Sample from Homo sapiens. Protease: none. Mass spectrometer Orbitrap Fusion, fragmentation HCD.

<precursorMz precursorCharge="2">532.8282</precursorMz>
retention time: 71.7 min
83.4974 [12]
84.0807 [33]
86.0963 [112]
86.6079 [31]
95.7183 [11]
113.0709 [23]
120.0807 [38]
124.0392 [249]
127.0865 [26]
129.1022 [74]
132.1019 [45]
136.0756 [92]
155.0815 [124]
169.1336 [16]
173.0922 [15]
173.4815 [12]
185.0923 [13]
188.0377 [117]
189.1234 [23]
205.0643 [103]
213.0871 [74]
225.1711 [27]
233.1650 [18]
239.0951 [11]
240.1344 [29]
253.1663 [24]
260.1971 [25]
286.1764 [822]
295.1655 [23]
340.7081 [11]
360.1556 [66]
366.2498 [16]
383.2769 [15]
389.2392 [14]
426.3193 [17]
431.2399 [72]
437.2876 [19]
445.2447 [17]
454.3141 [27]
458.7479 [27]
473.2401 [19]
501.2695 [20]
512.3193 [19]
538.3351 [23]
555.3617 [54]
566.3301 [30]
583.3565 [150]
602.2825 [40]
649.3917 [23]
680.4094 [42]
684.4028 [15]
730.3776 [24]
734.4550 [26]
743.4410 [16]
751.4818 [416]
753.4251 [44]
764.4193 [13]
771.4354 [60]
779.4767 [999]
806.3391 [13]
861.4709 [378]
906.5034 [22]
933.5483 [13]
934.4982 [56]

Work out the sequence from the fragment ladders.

The precursor at m/z 532.8282 with charge 2+ has a neutral mass of 1063.642 Da.

y ladder, read from the C-terminal end, beginning with water plus a proton (19.018):
y1 132.1019: +113.0841 = L/I
y2 189.1234: +57.0215 = G
y3 286.1764: +97.0530 = P
The whole peptide (MH+) lies 778.47 above the last y ion, matching an unassigned stretch

b ions: N-terminus first, starting mass one proton (1.007):
b 383.2769: +382.2696 = an unassigned stretch
b 454.3141: +71.0372 = A
b 583.3565: +129.0424 = E
b 680.4094: +97.0529 = P
b 779.4767: +99.0673 = V
b 933.5483: +154.0716 = a gap (could be G + P, in either order)
Last b -> MH+ - H2O (whole peptide): 113.09 = L/I

Putting the steps together: [382.2696]AEPVPGL. This is not a full sequence. L = Leu or Ile.

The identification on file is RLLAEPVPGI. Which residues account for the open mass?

RLL accounts for the 382.2696 gap (calc. 382.269).
Its calculated mass is 1063.639 Da, and the precursor gives 1063.642.

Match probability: 0.99
Ion assignments:
132.1019  y1
189.1234  y2
286.1764  y3
383.2769  b3
454.3141  b4
583.3565  b5
680.4094  b6
340.7081  b6 2+
779.4767  b7
933.5483  b9
253.1663  b2-NH3
366.2498  b3-NH3
437.2876  b4-NH3
566.3301  b5-NH3
426.3193  a4
555.3617  a5
751.4818  a7
127.0865  int(PG-CO)
155.0815  int(PG)
86.0963  Imm-L/I
Further peaks fit a co-eluting peptide: GM[Oxidation]PDFLEKL, charge 2, m/z 533.27; its peaks: b2 205.0643, y2 260.1971, y3 389.2392, y5 649.3917, y6 764.4193, b7 806.3391, y7 861.4709